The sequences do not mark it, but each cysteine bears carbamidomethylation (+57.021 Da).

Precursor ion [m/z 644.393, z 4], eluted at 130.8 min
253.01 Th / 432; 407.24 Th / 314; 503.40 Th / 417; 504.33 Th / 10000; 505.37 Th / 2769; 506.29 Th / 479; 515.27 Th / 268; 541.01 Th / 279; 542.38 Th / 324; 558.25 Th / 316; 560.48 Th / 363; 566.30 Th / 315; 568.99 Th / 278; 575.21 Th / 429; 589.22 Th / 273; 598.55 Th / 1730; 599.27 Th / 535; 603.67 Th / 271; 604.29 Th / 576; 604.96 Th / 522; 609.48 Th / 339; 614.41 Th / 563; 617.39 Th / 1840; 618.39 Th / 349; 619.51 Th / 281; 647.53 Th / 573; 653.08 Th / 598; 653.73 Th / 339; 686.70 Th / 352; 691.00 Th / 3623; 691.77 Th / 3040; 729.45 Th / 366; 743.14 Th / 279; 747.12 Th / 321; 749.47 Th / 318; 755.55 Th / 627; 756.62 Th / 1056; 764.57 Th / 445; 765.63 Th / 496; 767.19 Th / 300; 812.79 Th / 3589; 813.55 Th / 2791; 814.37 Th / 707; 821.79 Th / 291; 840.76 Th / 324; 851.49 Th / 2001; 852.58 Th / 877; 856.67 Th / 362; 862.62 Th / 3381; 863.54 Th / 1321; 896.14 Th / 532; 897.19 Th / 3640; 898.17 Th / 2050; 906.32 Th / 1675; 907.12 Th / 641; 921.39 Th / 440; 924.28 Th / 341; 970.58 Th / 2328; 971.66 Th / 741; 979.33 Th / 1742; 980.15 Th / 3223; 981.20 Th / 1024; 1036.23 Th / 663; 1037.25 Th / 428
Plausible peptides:
* LLK(+4.03)DIVTESNK(+4.03)FDLVSFIPLLR(+6.02) - 90%
PTMs: a SILAC label on K3, a SILAC label on K11 and a heavy SILAC label on R22; Elemental formula: C114[13C]6H190[2H]8N28O33; Calculated mass: 2573.5380 Da; Species: Homo sapiens; Order taken from the database: L1-N10, K11-D13, L20-R22
Ions assigned: y3 = 407.24; y4 = 504.33; y4 13C = 505.37; y5 = 617.39; y5 13C = 618.39; b18^3 = 691.00; y12^2 = 729.45; b13^2 = 756.62; y6 = 764.57; b14^2 = 812.79; y7 = 851.49; y7 13C = 852.58; b15^2 = 862.62; b16-H2O^2 = 897.19; b16^2 = 906.32; b17-H2O^2 = 970.58; b17^2 = 979.33; b18^2 = 1036.23

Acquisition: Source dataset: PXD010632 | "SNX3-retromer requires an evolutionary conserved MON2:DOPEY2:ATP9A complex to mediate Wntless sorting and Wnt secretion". Sample species: Homo sapiens. SILAC-labelled (light/medium/heavy) RPE-1 cells lysed in NP40 buffer; GFP nanotrap immunoisolation; pooled beads eluted in LDS buffer; SDS-PAGE separation; LC-MS/MS on LTQ Orbitrap Velos. Recorded for this sample: strain: RPE-1; material: cell lysate; extract: GFP nanotrap immunoprecipitation; silac channels: GFP (light), GFP-SNX3 (medium), GFP-SNX12 (heavy). The digestion used trypsin. Measured on LTQ Orbitrap Velos (CID). Fragment tolerance: 0.5 m/z.